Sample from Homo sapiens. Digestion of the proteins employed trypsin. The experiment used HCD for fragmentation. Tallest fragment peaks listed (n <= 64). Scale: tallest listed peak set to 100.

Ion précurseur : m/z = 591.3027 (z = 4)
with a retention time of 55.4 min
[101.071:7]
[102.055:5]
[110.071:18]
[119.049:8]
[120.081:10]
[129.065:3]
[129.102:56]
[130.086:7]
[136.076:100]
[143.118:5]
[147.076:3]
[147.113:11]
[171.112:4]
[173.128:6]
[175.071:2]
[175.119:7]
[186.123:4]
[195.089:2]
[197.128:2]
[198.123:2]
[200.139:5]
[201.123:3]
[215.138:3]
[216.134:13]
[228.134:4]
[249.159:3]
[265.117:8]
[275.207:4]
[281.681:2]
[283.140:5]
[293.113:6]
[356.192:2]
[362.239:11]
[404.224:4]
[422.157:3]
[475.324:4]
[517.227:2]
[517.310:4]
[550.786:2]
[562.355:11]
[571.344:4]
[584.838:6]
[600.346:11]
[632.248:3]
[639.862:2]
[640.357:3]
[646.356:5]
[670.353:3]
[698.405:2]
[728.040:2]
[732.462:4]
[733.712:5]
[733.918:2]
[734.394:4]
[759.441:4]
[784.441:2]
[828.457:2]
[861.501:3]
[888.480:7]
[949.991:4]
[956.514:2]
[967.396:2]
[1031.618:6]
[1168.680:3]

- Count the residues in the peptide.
  22 residues in total.

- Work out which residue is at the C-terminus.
  K (lysine).

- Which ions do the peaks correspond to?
  y1 = 147.113, y2 = 275.207, y3 = 362.239, y4 = 475.324, y5 = 562.355, y5^2 = 281.681, y7 = 732.462, y8 = 861.501, y10 = 1031.618, y11^2 = 584.838, y13^2 = 698.405, y14^2 = 733.918, y15^2 = 784.441, y18^2 = 949.991, y21^3 = 733.712, b9 = 967.396, y1-H2O = 129.102, y1-NH3 = 130.086, y12-H2O^2 = 639.862, y12-NH3^2 = 640.357, AV-CO internal = 143.118, AV internal = 171.112, LS-CO internal = 173.128, GK internal = 186.123, HG internal = 195.089, KS-H2O internal = 198.123, VQ-CO internal = 200.139, LS internal = 201.123, KS internal = 216.134, VQ internal = 228.134, immonium Q = 101.071, immonium E = 102.055, immonium H = 110.071, immonium Y = 136.076

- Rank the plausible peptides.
  YN[+0.9840]GKSEDTAVQHGLEGLSISKK (99%)

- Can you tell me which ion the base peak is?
  m/z 136.076 represents immonium Y, namely the immonium ion of tyrosine.

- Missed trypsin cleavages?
  2 (after K4 and K21).